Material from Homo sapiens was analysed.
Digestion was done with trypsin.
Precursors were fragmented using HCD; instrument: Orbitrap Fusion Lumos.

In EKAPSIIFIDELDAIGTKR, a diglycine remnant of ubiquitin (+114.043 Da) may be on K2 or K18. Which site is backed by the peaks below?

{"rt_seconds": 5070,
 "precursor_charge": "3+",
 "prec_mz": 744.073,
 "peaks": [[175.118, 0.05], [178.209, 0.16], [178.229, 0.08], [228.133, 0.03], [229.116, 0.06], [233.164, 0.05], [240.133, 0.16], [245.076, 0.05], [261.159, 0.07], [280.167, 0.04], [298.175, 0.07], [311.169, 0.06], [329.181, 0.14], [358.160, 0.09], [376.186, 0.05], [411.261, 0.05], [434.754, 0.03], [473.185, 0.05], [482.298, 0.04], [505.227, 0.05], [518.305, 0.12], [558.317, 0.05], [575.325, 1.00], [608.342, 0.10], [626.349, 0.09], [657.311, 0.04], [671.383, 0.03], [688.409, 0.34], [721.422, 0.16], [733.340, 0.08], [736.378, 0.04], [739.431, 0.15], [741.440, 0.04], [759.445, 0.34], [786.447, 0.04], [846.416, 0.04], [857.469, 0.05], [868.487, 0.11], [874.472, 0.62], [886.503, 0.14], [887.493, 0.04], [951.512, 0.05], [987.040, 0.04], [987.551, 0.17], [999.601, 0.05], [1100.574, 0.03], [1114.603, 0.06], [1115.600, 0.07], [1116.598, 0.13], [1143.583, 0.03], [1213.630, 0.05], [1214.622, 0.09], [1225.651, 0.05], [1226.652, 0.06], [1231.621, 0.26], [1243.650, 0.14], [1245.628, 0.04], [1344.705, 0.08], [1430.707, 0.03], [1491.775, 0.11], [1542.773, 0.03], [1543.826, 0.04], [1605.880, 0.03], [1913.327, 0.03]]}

Judged by y4 at 575.325, y5 at 688.409 and y7 at 874.472, the fit is to K18 and not to K2. The modification is on K18: EKAPSIIFIDELDAIGTK[+114.0429]R.

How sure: almost certain
What each peak is:
ion	m/z
y1	175.118
internal-ID	229.116
internal-IF-28	233.164
b2-18	240.133
internal-DE	245.076
internal-IF	261.159
internal-PSI-18	280.167
internal-PSI	298.175
b3-18	311.169
b3	329.181
internal-IDE	358.160
internal-FID	376.186
internal-PSII	411.261
b8-18^2	434.754
internal-DELD	473.185
internal-FIDE	505.227
y3	518.305
y4	575.325
b6-18	608.342
b6	626.349
y5-17	671.383
y5	688.409
b7-18	721.422
b13^2	736.378
b7	739.431
y6-18	741.440
y6	759.445
b8-18	868.487
y7	874.472
b8	886.503
y16^2	951.512
y17^2	987.040
y8	987.551
b10	1114.603
precursor^2	1115.600
y9	1116.598
y10-18	1213.630
b11-18	1225.651
b11-18 iso1	1226.652
y10	1231.621
b11	1243.650
y11	1344.705
y12	1491.775